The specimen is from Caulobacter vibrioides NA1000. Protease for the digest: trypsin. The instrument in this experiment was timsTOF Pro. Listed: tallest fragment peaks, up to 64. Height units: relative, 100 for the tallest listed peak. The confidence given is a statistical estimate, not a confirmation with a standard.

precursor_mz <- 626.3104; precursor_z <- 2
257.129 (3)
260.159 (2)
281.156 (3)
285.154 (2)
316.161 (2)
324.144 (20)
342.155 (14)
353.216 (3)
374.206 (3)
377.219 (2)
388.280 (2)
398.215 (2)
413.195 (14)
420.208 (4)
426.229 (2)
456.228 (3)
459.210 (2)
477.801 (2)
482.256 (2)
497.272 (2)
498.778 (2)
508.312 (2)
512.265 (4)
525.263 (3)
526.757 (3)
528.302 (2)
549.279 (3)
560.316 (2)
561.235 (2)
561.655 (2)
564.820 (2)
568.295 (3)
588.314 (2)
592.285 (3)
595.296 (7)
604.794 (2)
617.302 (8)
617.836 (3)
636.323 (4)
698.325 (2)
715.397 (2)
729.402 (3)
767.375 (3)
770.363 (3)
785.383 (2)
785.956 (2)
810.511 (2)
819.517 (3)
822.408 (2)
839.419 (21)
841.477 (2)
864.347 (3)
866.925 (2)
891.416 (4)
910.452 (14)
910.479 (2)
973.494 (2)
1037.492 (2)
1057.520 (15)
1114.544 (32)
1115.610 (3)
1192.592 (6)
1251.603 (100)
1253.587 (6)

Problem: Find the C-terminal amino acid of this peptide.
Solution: It is arginine (R).

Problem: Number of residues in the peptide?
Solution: Residue count: 10.

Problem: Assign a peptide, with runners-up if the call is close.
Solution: HGFAPFAYWR 90%

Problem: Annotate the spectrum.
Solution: 595.296 [y(4)]; 839.419 [y(6)]; 420.208 [y(6)^2]; 910.452 [y(7)]; 1057.520 [y(8)]; 1114.544 [y(9)]; 342.155 [b(3)]; 413.195 [b(4)]; 891.416 [b(8)]; 324.144 [b(3)-H2O]; 617.302 [p-H2O^2]; 1251.603 [p]

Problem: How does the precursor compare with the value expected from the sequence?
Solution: m/z (calc) = 626.3065; error = +6.2 ppm.

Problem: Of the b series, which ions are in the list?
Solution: b3, b4 and b8.

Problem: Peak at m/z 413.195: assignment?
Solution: Peak m/z 413.195 -> b(4): the first 4 residues (HGFA), charge 1+.

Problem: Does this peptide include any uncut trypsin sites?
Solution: Zero.